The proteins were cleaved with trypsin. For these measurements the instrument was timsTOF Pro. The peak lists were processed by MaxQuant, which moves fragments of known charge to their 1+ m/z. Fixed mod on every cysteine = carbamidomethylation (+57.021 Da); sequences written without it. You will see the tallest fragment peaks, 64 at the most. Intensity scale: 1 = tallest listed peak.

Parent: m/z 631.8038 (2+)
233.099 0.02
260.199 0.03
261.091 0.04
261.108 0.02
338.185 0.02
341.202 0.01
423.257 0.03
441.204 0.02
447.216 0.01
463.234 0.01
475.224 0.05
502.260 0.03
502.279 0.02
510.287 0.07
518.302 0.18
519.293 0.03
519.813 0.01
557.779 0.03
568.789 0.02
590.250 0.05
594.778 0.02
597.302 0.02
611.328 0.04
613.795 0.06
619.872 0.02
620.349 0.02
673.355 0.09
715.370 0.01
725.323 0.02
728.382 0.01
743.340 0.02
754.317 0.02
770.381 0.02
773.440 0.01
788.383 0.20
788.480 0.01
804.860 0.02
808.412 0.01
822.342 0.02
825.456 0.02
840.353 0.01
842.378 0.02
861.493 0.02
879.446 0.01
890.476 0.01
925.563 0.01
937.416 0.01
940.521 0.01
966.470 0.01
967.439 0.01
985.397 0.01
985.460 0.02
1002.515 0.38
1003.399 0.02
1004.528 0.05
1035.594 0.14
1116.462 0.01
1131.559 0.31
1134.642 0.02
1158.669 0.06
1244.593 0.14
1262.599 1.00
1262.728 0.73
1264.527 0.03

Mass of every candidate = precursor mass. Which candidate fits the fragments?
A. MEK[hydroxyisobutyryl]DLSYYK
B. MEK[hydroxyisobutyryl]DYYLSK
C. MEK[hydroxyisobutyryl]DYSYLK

Best fit: C
Matches (b and y ions) = 7 for A, 8 for B and 12 for C.

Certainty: 0.90
Peak labels: 1262.599 (parent), 1002.515 (y7), 1131.559 (y8), 788.383 (y6), 673.355 (y5), 510.287 (y4), 475.224 (b3), 590.250 (b4), 261.091 (b2), 260.199 (y2), 423.257 (y3), 770.381 (y6-H2O), 822.342 (b6-H2O), 1003.399 (b7), 233.099 (a2), 840.353 (b6), 985.397 (b7-H2O)